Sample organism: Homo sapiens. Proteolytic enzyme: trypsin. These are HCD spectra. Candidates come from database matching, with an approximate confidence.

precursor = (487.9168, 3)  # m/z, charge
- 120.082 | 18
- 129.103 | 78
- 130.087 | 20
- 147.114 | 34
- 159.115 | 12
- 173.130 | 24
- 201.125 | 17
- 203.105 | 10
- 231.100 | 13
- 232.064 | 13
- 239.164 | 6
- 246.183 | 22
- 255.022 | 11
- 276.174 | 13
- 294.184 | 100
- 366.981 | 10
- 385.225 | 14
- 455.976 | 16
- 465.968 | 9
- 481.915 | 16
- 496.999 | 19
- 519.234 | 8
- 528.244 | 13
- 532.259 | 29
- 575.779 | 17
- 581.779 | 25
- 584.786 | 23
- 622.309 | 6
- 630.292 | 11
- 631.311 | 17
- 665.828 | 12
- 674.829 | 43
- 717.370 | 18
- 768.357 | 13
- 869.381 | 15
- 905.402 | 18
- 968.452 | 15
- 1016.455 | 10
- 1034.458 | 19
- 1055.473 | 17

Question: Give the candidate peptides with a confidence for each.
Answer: LSVKEHTEEDFK (almost certain)

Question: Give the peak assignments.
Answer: [(294.184, "y2+"), (129.103, "y1-H2O+"), (674.829, "y11++"), (147.114, "y1+"), (581.779, "y9++"), (173.130, "a2+"), (584.786, "b10++"), (130.087, "y1-NH3+"), (1034.458, "y8+"), (905.402, "y7+"), (120.082, "imm. F"), (575.779, "b10-H2O++"), (201.125, "b2+"), (631.311, "y10++"), (481.915, "prec-H2O+++"), (231.100, "internal TE"), (276.174, "y2-H2O+"), (768.357, "y6+"), (665.828, "y11-H2O++"), (203.105, "internal TE-CO"), (1016.455, "y8-H2O+"), (622.309, "y10-H2O++")]

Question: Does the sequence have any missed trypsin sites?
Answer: The missed-cleavage count is 1, with no cut after K4.